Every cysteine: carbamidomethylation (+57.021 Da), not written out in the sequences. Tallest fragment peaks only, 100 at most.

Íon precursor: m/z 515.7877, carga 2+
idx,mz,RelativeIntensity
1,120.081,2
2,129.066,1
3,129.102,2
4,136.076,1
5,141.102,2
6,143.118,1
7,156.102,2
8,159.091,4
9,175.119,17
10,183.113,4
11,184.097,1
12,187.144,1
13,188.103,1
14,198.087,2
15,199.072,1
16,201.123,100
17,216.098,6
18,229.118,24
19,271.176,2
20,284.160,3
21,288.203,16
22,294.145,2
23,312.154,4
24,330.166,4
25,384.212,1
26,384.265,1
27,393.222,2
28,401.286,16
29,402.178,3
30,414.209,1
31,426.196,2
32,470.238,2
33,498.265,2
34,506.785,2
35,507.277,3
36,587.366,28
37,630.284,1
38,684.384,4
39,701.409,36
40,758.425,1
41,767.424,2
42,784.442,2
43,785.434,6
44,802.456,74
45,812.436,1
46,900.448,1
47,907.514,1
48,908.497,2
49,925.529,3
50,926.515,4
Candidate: DLTNWLLR 99%
Modified residues: none; Chemical formula: C47H75N13O13; Calculated mass: 1029.5607 Da; Backbone bonds with an ion: 6 of 7; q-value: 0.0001; Stretches of unproven order: D1-L2
Fragment assignments:
y1	175.12
y2	288.20
y3	401.29
y4	587.37
y5	701.41
y6	802.46
b2	229.12
b3	330.17
b5	630.28
y2-17	271.18
y5-17	684.38
y6-18	784.44
y6-17	785.43
y6-17(2+)	393.22
b3-18	312.15
b4-18	426.20
a2	201.12
parent-18(2+)	506.79
parent-17(2+)	507.28
internal-TN-28	188.10
internal-TN-18	198.09
internal-TN	216.10
internal-TNW	402.18
Imm-W	159.09

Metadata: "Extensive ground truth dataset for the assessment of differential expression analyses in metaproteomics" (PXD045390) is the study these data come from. The digestion used trypsin. Fragmentation: HCD; instrument: Orbitrap Exploris 480.